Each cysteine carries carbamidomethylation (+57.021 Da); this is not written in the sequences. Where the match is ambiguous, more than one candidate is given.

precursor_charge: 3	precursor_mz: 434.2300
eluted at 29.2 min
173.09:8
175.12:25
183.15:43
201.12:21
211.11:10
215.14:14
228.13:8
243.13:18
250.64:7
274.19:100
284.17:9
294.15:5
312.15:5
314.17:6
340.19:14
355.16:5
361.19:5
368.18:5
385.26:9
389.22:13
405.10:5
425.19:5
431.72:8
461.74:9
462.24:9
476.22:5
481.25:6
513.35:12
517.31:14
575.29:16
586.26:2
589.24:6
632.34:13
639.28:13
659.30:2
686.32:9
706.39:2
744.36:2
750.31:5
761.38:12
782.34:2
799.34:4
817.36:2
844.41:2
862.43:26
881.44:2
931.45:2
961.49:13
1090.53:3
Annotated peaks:
mz,ion
175.12,y1
274.19,y2
389.22,y3
517.31,y4
632.34,y5
761.38,y6
862.43,y7
431.72,y7(2+)
961.49,y8
481.25,y8(2+)
1090.53,y9
340.19,b3
250.64,y4-NH3(2+)
844.41,y7-H2O
183.15,a2
201.12,VT internal
215.14,IE-CO internal
243.13,IE internal
What it could be:
* PIEVTEDKDVR (99%)
Intensity explained: 65%
Backbone bonds with an ion: 9 of 10
Organism: Salmo salar

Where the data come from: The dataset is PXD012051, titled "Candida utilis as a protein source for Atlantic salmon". The sample was prepared from Salmo salar. Conditions of this sample: material: blood plasma. Peptides were produced with trypsin as the protease. Note that the instrument was Q Exactive.